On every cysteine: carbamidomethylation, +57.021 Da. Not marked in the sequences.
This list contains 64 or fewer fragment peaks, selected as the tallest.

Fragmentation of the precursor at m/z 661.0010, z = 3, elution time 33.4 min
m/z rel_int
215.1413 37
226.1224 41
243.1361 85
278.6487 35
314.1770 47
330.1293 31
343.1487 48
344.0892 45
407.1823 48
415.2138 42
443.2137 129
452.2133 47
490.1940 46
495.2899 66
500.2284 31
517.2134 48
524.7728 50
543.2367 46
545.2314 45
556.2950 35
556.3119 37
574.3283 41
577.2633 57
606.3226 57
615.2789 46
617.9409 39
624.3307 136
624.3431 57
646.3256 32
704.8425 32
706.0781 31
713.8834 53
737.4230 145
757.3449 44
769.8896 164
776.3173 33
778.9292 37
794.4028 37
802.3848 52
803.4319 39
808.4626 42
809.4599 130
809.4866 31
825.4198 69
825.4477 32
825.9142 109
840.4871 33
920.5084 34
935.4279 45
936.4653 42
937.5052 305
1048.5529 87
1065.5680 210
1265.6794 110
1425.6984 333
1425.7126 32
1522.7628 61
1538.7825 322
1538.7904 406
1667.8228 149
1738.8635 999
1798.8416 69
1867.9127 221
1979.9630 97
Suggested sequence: LEAELCSLQEALEGYKK
Confidence: high
Mods: only the fixed ones
Chemical formula: C86H141N21O30S
Precursor error: -3.1 ppm
Explained intensity: 65%
Bonds covered: 12 of 16
From protein: Keratin, type II cuticular Hb2 (Krt82, Q99M74)
Position in protein: 188-204
Precursor neutral mass: 1979.981 Da
Order not shown by the fragments: S7-L8, G14-K17
Marked peaks: y(15) at 1738.86, y(13) at 1538.79, y(12) at 1425.70, y(8) at 937.51, y(16) at 1867.91, y(9) at 1065.57, y(13)^2 at 769.89, y(14) at 1667.82, y(6) at 737.42, y(5) at 624.33, b(4) at 443.21, y(11) at 1265.68, y(14)-17^2 at 825.91, b(2) at 243.14, y(14)-18^2 at 825.42, y(4) at 495.29, y(5)-18 at 606.32, y(9)-17^2 at 524.77, b(3) at 314.18, int ELCS at 490.19, y(7) at 808.46, a(2) at 215.14, b(5) at 556.30, y(12)-17^2 at 704.84, int EAE at 330.13

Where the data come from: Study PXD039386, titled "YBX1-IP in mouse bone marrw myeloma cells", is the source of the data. Sample: Mus musculus. The sample: material: bone marrow myeloma cells; treatment: immunoprecipitation with anti-YBX1 antibody; extract: YBX1 immunoprecipitate, in-gel trypsin digest. The protein sample was treated with trypsin for digestion. Precursors were fragmented using CID; instrument: Q Exactive HF.